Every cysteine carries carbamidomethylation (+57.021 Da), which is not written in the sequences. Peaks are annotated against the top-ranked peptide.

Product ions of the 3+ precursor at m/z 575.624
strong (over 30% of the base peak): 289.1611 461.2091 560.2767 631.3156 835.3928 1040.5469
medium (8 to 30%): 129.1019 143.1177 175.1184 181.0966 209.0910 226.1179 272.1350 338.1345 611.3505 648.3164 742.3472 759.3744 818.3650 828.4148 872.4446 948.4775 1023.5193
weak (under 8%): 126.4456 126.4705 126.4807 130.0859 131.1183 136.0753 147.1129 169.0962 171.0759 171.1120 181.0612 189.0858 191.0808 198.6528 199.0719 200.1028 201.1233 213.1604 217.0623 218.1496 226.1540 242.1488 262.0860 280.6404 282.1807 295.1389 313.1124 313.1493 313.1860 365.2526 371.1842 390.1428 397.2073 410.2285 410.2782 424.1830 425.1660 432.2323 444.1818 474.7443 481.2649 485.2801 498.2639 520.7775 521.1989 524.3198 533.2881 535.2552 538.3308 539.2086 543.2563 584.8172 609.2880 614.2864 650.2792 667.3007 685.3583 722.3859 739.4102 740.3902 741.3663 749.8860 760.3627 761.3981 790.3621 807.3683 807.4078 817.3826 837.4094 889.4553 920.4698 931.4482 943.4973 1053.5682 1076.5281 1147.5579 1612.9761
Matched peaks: y1 +R = 175.12 | y2 +N = 289.16 | y4 +GD = 461.21 | y5 +V = 560.28 | y5²⁺ = 280.64 | y6 +A = 631.32 | y7 +Q = 759.37 | y8 +L = 872.44 | y9 +A = 943.50 | y10 +P = 1040.55 | y10²⁺ = 520.78 | y11²⁺ +K = 584.82 | y13²⁺ +SN = 685.36 | y14²⁺ +E = 749.89 | y2-NH3 = 272.14 | y4-NH3 = 444.18 | y5-NH3 = 543.26 | y6-NH3 = 614.29 | y7-H2O = 741.37 | y7-NH3 = 742.35 | y7-H2O²⁺ = 371.18 | y10-NH3 = 1023.52 | b2-H2O = 209.09 | b3-H2O = 338.13 | b4-H2O = 425.17 | b5-H2O = 539.21 | b6-H2O = 667.30 | b8-H2O = 835.39 | b9-H2O = 948.48 | b9-H2O²⁺ = 474.74 | b10-H2O = 1076.53 | b11-H2O = 1147.56 | int AV-CO = 143.12 | int PA = 169.10 | int AV = 171.11 | int QA = 200.10 | int KP = 226.15 | int LQ = 242.15 | int PAL = 282.18 | int ALQ = 313.19 | int KPAL = 410.28
Interpretation: EPESNKPALQAVGDNR
Assignment confidence: 99%
Molecular formula: C71H117N23O27
Matched intensity: 73%
Source protein: Mannosyl-oligosaccharide glucosidase (SMACR_02453, A0A8S8ZVH8)
Protein positions: 223-238
Species: Sordaria macrospora

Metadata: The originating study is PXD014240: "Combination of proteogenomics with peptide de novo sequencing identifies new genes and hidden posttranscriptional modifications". Sample: Sordaria macrospora. Experimental condition: strain: R19027 (wild type); genotype: wild type; genome: PRJNA391581; material: mycelium; time: 7 days; medium: BMM liquid medium; method: trypsin digestion, pH 8. The peptides come from proteins digested with trypsin.